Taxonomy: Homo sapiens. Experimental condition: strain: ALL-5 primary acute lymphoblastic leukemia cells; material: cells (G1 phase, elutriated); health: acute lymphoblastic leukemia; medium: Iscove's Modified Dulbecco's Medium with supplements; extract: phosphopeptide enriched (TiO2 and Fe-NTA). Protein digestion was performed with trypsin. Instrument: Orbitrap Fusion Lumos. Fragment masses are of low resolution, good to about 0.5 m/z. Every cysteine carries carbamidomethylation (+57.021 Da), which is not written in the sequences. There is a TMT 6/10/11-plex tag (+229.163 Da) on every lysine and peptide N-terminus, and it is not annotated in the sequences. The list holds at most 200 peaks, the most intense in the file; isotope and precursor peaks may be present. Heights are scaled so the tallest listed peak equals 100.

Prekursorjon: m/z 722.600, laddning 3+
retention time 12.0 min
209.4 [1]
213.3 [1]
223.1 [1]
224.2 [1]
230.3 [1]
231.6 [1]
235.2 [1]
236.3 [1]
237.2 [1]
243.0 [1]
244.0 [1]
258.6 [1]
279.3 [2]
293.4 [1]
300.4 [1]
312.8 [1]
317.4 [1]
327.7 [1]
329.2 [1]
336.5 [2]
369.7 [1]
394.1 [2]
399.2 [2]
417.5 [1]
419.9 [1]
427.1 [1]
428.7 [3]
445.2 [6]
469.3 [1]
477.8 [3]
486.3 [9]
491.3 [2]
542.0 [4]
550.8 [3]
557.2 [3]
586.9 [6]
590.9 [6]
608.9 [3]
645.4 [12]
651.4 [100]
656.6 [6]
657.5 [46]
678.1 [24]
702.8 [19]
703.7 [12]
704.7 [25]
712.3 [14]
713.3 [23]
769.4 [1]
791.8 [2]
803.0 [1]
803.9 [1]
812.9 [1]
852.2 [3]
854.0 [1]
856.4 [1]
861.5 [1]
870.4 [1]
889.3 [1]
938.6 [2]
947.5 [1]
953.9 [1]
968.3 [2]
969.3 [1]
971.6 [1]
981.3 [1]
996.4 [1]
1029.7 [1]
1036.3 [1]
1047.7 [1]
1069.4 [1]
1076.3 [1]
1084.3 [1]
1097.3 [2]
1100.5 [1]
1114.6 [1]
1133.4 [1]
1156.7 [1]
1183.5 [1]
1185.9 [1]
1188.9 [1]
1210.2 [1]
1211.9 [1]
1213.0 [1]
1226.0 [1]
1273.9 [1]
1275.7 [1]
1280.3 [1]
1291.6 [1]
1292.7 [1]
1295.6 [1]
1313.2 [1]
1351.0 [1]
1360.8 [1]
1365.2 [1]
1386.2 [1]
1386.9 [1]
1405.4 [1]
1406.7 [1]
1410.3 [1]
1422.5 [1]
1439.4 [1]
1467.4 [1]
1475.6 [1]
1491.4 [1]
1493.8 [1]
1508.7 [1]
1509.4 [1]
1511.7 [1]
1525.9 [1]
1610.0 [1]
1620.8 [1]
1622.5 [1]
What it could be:
* SQPS[Phospho]SGDEDS[Phospho]DDASSHR (confidence 0.55)
* SQPSS[Phospho]GDEDS[Phospho]DDASSHR (confidence 0.45)
Localization is not certain.
Protein match: G patch domain-containing protein 8 (GPATCH8, Q9UKJ3)
Residues: 811-827
Protein's organism: Homo sapiens
Neutral mass: 2164.778 Da
Assignments for the leading candidate:
557.2	y_5
477.8	y_8^2
657.5	y_11^2
445.2	b_2
428.7	y_8-H3PO4^2
550.8	y_10-H3PO4^2
590.9	y_10-H2O^2
852.2	y_15-H2O^2
486.3	y_4 or y_9-H3PO4^2